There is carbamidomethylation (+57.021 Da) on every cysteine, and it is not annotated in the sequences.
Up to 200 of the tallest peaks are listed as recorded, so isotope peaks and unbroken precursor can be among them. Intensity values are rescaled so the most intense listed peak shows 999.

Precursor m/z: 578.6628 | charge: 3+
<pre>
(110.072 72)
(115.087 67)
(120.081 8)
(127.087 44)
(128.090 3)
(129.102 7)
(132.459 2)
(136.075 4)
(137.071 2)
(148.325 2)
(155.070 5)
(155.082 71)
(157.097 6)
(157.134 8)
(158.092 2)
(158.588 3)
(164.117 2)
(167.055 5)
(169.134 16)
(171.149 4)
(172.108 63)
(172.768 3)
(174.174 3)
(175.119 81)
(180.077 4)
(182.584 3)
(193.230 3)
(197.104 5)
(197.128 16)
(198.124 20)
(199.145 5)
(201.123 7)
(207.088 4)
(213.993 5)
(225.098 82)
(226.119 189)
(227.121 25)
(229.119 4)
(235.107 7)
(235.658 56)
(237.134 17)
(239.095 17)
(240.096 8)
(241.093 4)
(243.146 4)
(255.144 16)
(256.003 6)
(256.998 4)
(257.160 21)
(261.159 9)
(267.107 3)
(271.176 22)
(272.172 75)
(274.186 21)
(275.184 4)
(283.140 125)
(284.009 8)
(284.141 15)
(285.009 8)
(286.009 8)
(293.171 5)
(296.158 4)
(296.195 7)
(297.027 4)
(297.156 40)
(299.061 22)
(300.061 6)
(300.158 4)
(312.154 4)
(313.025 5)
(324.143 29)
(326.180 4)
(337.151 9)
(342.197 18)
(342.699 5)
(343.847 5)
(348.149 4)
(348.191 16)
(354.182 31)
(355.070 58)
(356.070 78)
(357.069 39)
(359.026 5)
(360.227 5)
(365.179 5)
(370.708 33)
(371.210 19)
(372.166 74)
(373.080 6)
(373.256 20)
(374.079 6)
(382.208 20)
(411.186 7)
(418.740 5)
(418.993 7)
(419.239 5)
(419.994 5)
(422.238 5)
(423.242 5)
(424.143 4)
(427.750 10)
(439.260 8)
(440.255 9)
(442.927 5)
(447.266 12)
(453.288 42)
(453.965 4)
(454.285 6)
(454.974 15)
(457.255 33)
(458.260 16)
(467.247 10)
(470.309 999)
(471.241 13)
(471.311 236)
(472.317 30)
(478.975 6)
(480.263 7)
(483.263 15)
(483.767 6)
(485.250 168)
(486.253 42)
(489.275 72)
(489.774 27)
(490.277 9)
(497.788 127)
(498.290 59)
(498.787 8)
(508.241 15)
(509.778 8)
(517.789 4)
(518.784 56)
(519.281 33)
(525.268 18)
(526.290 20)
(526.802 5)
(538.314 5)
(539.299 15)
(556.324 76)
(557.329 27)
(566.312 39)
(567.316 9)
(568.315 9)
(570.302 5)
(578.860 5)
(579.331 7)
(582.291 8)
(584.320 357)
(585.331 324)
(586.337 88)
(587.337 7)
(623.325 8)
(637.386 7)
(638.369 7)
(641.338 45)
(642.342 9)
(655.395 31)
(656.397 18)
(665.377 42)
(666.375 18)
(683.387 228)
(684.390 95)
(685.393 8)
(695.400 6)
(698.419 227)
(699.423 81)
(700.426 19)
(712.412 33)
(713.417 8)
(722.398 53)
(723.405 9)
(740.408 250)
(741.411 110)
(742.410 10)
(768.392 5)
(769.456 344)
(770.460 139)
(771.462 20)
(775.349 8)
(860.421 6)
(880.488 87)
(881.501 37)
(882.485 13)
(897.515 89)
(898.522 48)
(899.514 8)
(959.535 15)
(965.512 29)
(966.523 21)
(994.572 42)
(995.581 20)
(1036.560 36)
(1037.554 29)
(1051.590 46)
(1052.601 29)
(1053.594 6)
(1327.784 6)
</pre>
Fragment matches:
| m/z | ion |
|---|---|
| 470.309 | y4 |
| 584.320 | b5 |
| 769.456 | y7 |
| 585.331 | y5 |
| 740.408 | b7 |
| 471.311 | y4 M+1 |
| 683.387 | b6 |
| 698.419 | y6 |
| 226.119 | int PQ |
| 485.250 | b4 |
| 770.460 | y7 M+1 |
| 497.788 | y9 2+ |
| 283.140 | int GPQ |
| 741.411 | b7 M+1 |
| 684.390 | b6 M+1 |
| 897.515 | y8 |
| 586.337 | y5 M+1 |
| 880.488 | y8-NH3 |
| 225.098 | b2 |
| 699.423 | y6 M+1 |
| 175.119 | y1 |
| 556.324 | a5 |
| 372.166 | b3 |
| 489.275 | y9-NH3 2+ |
| 110.072 | H immonium |
| 155.082 | int GP |
| 498.290 | y9 2+ M+1 |
| 518.784 | b10 2+ |
| 235.658 | y4 2+ |
| 722.398 | b7-H2O |
| 898.522 | y8 M+1 |
| 1051.590 | y10 |
| 127.087 | int GP-CO |
| 486.253 | b4 M+1 |
| 665.377 | b6-H2O |
| 994.572 | y9 |
| 297.156 | int PQA |
| 566.312 | b5-H2O |
| 1036.560 | b10 |
| 370.708 | b7 2+ |
| 519.281 | b10 2+ M+1 |
| 712.412 | a7 |
| 457.255 | a4 |
| 655.395 | a6 |
| 472.317 | y4 M+2 |
| 965.512 | b9 |
| 1052.601 | y10 M+1 |
| 489.774 | y9-NH3 2+ M+1 |
| 557.329 | a5 M+1 |
| 227.121 | int PQ M+1 |
| 257.160 | y2-NH3 |
| 966.523 | b9 M+1 |
| 274.186 | y2 |
| 771.462 | y7 M+2 |
| 382.208 | int VGPQ |
| 198.124 | int PQ-CO |
| 373.256 | y3 |
| 995.581 | y9 M+1 |
| 371.210 | b7 2+ M+1 |
| 700.426 | y6 M+2 |
| 342.197 | b6 2+ |
| 656.397 | a6 M+1 |
| 666.375 | b6-H2O M+1 |
| 525.268 | int PQALD |
| 169.134 | int PV-CO |
| 458.260 | a4 M+1 |
| 348.191 | int SFL |
| 197.128 | int PV |
| 284.141 | int GPQ M+1 |
| 483.263 | b9 2+ |
| 742.410 | b7 M+2 |
| 723.405 | b7-H2O M+1 |
| 440.255 | y8-H2O 2+ |
| 490.277 | y9-NH3 2+ M+2 |
| 567.316 | b5-H2O M+1 |
| 261.159 | int FL |
| 509.778 | b10-H2O 2+ |
| 713.417 | a7 M+1 |
| 498.787 | y9 2+ M+2 |
| 120.081 | F immonium |
| 685.393 | b6 M+2 |
| 587.337 | y5 M+2 |
| 201.123 | int LD-CO |
| 129.102 | int VG-CO |
| 296.195 | int PVV |
| 235.107 | int SF |
| 483.767 | b9 2+ M+1 |
| 157.097 | int VG |
| 342.699 | b6 2+ M+1 |
| 197.104 | a2 |
| 199.145 | int VV |
| 293.171 | y5 2+ |
| 360.227 | int FLV |
| 517.789 | y10-NH3 2+ |
| 207.088 | b2-H2O |
| 171.149 | int VV-CO |
| 300.158 | int ALD |
| 312.154 | int DPV |
| 229.119 | int LD |
| 128.090 | int GP-CO M+1 |
| 158.092 | y1-NH3 |
Interpretation: HSFLVVGPQALDPVVR
ID confidence: confident, 99%
Formula: C80H128N22O21 | Intensity explained: 84% | Protein match: Haloacid dehalogenase-like hydrolase domain-containing protein 3 (HDHD3, Q9BSH5) | Taxon: Homo sapiens | Neutral mass: 1732.967 Da | Order not shown by the fragments: H1-S2

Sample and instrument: The origin of the sample is Homo sapiens. Fragmentation by HCD.